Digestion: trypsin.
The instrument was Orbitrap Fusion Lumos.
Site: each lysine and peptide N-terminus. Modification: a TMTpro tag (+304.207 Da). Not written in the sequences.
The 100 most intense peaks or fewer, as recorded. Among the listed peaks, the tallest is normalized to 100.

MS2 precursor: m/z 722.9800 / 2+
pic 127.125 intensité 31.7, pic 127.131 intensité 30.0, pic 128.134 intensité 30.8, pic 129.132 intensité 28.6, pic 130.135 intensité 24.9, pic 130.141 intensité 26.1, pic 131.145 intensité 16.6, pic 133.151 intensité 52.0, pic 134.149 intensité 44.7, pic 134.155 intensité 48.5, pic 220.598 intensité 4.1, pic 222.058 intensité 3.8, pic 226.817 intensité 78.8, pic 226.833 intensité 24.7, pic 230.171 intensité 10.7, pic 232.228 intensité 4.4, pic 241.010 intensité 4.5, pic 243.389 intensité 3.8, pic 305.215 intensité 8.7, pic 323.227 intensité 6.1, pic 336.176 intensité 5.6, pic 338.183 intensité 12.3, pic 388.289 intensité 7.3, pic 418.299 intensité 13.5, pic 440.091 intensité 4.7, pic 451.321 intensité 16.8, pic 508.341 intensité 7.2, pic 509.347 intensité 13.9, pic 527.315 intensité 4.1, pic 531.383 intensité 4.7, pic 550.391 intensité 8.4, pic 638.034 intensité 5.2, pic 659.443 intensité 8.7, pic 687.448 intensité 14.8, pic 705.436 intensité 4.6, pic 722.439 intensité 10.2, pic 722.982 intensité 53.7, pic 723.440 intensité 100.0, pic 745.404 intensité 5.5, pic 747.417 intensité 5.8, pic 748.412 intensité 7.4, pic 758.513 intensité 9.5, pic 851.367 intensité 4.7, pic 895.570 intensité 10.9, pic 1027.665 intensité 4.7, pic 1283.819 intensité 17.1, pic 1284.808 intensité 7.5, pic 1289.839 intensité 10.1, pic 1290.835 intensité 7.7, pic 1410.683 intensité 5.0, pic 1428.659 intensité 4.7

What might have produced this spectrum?
1) IIQVHVK | 99%

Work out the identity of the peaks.
precursor++ (722.982), reporter (133.151), reporter (134.155), reporter (134.149), reporter (127.125), reporter (128.134), reporter (127.131), reporter (129.132), reporter (130.141), reporter (130.135), y1 (451.321), reporter (131.145), y3 (687.448), b1 (418.299), b5 (895.570), b4 (758.513), b3 (659.443), cleaved tag (305.215), y2 (550.391), y6 (1027.665), b2 (531.383)

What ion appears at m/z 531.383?
That peak, m/z 531.383, is b2: the first 2 residues (II), charge 1+.

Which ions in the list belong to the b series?
b1, b2, b3, b4 and b5.

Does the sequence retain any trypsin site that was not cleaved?
None were missed.